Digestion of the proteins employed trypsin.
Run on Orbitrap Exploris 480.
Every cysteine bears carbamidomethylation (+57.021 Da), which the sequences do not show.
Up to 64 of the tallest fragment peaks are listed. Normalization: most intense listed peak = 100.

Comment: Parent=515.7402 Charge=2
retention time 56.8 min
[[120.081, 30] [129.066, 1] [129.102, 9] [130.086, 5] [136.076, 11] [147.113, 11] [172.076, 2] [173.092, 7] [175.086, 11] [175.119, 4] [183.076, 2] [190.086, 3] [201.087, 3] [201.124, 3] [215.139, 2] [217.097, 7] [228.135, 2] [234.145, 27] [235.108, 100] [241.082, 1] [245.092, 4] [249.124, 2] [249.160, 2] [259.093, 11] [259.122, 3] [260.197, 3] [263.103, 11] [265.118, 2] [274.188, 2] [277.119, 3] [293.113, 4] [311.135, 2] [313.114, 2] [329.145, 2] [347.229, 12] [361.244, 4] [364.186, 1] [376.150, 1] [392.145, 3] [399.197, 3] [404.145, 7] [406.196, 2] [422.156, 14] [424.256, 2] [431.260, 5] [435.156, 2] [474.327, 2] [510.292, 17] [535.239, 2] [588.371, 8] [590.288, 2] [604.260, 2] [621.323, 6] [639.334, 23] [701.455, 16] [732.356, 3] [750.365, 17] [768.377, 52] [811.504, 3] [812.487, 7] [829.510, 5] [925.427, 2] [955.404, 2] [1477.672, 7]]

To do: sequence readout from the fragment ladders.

The precursor at m/z 515.7402 with charge 2+ has a neutral mass of 1029.466 Da.

y ladder, read from the C-terminal end, beginning with water plus a proton (19.018):
y1 147.113: +128.095 = K
y2 234.145: +87.032 = S
y3 347.229: +113.084 = L/I
y4 510.292: +163.063 = Y
y5 639.334: +129.042 = E
y6 768.377: +129.043 = E
The whole peptide (MH+) lies 262.10 above the last y ion, matching maybe D + F, or M + M; order not shown

Beginning at a proton (1.007), read the b ions from the N-terminus:
b2 263.103: +262.096 = maybe D + F, or M + M; order not shown
b3 392.145: +129.042 = E

Sequence with mass gaps: {262.096}EEYLSK. I and L are not distinguished.

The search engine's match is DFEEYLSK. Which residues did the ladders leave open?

- DF: calculated 262.095, observed 262.096
Whole peptide: calculated 1029.465 Da, measured 1029.466.

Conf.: 0.99
Interpreted peaks: 120.081: Imm-F; 129.102: y1-H2O; 130.086: y1-NH3; 136.076: Imm-Y; 147.113: y1; 201.124: internal LS; 234.145: y2; 235.108: a2; 241.082: internal EE-H2O; 245.092: b2-H2O; 249.124: internal FE-CO; 259.093: internal EE; 263.103: b2; 265.118: internal EY-CO; 277.119: internal FE; 293.113: internal EY; 347.229: y3; 364.186: internal YLS; 392.145: b3; 404.145: internal EEY-H2O; 406.196: internal EYL; 422.156: internal EEY; 510.292: y4; 535.239: internal EEYL; 621.323: y5-H2O; 639.334: y5; 750.365: y6-H2O; 768.377: y6